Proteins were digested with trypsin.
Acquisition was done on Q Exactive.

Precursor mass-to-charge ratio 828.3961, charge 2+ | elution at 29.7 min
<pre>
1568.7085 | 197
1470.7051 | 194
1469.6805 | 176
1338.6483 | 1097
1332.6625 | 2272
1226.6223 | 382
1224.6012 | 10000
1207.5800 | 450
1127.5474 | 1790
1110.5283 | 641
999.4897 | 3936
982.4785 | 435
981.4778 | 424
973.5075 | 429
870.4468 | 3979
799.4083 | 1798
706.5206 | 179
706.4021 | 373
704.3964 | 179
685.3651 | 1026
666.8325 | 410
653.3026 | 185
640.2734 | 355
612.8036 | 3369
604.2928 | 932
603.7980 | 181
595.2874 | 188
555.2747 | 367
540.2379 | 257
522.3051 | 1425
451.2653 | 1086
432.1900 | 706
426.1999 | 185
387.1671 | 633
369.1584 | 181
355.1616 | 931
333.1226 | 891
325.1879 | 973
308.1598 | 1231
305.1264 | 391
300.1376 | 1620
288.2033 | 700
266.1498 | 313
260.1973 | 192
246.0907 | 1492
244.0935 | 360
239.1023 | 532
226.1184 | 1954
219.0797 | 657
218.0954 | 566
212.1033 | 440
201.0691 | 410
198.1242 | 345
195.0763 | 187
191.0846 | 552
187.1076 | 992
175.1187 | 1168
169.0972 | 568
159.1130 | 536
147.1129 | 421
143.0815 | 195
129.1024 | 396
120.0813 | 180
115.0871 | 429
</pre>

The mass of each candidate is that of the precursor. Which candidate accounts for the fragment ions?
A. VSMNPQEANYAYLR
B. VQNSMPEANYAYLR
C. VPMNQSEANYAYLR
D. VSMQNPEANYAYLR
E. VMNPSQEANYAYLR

Answer: A
Matched b and y ion counts: 15 for A, 8 for B, 8 for C, 11 for D and 9 for E.

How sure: 0.99
Fragment ions:
175.12	y1+
288.20	y2+
451.27	y3+
522.31	y4+
685.37	y5+
799.41	y6+
870.45	y7+
999.49	y8+
1127.55	y9+
1224.60	y10+
612.80	y10++
1338.65	y11+
1469.68	y12+
187.11	b2+
432.19	b4+
981.48	y8-H2O+
1110.53	y9-NH3+
555.27	y9-H2O++
1207.58	y10-NH3+
603.80	y10-H2O++
604.29	y10-NH3++
169.10	b2-H2O+
300.14	b3-H2O+
640.27	b6-NH3+
159.11	a2+
191.08	internal SM-CO
198.12	internal PQ-CO
201.07	internal SM-H2O
212.10	internal NP
218.10	internal MN-CO
219.08	internal SM
226.12	internal PQ
246.09	internal MN
333.12	internal SMN
355.16	internal PQE
426.20	internal PQEA
540.24	internal PQEAN
982.48	y8-H2O+ M+1